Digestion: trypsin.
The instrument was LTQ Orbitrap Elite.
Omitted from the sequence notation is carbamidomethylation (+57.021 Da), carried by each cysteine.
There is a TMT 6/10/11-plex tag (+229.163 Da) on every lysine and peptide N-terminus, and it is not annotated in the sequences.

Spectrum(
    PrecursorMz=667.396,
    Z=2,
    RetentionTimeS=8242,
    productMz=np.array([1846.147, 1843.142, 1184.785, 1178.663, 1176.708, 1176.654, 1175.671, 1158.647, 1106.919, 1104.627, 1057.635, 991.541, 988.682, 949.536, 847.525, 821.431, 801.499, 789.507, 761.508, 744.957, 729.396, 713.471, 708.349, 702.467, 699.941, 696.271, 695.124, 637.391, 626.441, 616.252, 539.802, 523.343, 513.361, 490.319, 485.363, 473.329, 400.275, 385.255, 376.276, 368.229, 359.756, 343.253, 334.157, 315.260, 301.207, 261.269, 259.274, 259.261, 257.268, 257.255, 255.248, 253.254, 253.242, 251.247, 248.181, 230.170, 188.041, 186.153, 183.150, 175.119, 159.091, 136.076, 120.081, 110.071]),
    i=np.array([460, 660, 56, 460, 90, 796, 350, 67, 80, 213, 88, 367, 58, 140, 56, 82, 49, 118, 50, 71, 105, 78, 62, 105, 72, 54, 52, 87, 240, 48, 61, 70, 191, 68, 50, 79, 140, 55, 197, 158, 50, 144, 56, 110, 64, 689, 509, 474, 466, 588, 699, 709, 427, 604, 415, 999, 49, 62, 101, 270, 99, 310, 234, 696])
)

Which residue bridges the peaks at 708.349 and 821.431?
Observed 113.082, residue mass 113.084, matched to leucine or isoleucine (L/I).

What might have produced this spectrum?
1. LGLIYCPIR: very strong

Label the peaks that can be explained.
Imm-Y: 136.076
y1: 175.119
intact tag: 230.170
a1: 315.260
b1: 343.253
y3-17: 368.229
y3: 385.255
b2: 400.275
a3: 485.363
b3: 513.361
b4: 626.441
y5: 708.349
a5: 761.508
b5: 789.507
y6: 821.431
b6: 949.536
y8: 991.541

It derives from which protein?
Acylamino-acid-releasing enzyme (MGAL_10B084069, A0A8B6HG56), residues 251 to 259.

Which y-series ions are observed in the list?
y1, y3, y5, y6 and y8.

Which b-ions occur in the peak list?
b1, b2, b3, b4, b5 and b6.